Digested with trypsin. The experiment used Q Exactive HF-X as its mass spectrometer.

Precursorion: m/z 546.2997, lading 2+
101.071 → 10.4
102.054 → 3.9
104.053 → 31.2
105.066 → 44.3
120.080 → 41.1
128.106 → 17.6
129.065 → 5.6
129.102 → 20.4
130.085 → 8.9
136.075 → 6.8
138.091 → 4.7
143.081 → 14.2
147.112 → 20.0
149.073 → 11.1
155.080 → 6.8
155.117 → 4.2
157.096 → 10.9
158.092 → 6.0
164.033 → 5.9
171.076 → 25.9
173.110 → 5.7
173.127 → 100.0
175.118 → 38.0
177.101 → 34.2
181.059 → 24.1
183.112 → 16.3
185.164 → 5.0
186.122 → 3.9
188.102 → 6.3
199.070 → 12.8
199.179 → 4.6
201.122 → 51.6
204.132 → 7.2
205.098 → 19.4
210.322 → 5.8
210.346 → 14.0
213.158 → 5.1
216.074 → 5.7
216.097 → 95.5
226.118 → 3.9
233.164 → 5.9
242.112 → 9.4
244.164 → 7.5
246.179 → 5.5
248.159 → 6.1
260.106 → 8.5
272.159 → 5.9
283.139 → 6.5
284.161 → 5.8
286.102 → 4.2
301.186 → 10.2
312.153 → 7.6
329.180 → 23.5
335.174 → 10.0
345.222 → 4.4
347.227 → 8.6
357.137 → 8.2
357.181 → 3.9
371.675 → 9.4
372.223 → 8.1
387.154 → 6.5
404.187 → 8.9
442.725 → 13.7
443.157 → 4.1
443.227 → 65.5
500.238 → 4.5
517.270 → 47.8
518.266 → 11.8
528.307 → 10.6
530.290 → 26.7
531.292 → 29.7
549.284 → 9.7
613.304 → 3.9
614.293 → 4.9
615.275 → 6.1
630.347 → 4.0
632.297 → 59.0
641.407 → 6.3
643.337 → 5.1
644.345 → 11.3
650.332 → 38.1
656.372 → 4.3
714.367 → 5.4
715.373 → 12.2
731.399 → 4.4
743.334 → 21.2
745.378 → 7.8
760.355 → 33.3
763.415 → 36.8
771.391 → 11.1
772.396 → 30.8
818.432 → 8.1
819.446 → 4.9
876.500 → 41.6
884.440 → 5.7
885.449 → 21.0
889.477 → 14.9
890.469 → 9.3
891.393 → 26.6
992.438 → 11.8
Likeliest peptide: SQLLTSDTVK (confidence 99%)
Mods: none | Monoisotopic mass: 1090.5870 Da | Mass error: -2.0 ppm
Identified fragments: 216.097: b_2+ | 876.500: y_8+ | 650.332: y_6+ | 763.415: y_7+ | 329.180: b_3+ | 129.102: y_1-H2O+ | 147.112: y_1+ | 199.070: b_2-NH3+ | 101.071: imm(Q) | 301.186: a_3+ | 549.284: y_5+ | 130.085: y_1-NH3+ | 347.227: y_3+ | 312.153: b_3-NH3+ | 188.102: a_2+ | 246.179: y_2+ | 630.347: b_6+